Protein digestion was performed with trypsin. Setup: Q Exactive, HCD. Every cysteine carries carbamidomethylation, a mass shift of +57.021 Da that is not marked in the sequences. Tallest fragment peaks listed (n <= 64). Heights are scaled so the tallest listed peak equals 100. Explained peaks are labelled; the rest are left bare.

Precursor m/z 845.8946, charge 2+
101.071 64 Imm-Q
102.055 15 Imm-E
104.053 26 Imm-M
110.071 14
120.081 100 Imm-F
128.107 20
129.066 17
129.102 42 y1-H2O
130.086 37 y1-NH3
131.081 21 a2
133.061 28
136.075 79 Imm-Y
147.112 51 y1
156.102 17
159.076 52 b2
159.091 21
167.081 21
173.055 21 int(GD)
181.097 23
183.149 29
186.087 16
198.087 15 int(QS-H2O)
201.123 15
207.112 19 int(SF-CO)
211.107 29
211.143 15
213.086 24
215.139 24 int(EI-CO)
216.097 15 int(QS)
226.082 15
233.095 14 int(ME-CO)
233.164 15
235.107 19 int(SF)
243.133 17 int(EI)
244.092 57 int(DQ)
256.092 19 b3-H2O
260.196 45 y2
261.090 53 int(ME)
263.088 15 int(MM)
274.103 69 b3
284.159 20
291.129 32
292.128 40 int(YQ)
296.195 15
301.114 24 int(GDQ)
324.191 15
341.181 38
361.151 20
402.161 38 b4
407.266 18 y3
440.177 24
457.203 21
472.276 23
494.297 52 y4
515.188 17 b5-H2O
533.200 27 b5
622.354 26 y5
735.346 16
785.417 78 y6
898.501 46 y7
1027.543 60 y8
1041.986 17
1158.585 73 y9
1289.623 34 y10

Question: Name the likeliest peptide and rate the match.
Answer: TGDQMMEIYQSFIK
Probability correct: 99%
Competing matches: nothing close